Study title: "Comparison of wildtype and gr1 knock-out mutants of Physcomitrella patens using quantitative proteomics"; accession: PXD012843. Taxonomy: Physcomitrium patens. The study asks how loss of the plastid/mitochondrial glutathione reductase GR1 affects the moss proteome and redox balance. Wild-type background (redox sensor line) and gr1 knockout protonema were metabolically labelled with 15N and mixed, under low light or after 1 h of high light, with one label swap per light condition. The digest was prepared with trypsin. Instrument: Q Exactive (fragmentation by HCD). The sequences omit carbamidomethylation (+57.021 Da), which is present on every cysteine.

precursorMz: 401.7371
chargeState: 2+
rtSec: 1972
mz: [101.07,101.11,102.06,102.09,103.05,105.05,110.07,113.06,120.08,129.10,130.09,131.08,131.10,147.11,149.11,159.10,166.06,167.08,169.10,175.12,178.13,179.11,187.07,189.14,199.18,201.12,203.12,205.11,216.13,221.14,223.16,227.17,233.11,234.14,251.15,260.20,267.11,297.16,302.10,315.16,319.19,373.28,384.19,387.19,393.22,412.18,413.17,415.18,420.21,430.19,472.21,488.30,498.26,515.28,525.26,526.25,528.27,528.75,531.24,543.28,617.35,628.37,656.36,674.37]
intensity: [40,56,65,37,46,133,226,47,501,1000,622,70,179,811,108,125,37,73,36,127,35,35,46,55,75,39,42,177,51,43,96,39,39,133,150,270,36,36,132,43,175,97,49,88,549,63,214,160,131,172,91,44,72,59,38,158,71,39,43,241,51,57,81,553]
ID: KGEDILK
Posterior probability: 0.98
Modified residues: none; Calculated mass: 801.4596 Da; Precursor mass error: +0.0 ppm; Share of listed intensity explained: 63%; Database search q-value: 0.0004; Observed mass: 801.460 Da
Assigned peaks: y1-H2O (129.10), y1 (147.11), y1-NH3 (130.09), y6 (674.37), parent-NH3++ (393.22), y2 (260.20), b5 (543.28), b4-NH3 (413.17), b4 (430.19), int. GEDI (415.18), b5-NH3 (526.25), int. GED (302.10), y3 (373.28), b6 (656.36), int. IL-CO (199.18), imm(E) (102.06), b4-H2O (412.18), a5 (515.28), a6 (628.37), a1 (101.11), y5 (617.35), int. GE (187.07), y4 (488.30), b3 (315.16), int. IL (227.17), b5-H2O (525.26), b2-NH3 (169.10), b3-H2O (297.16)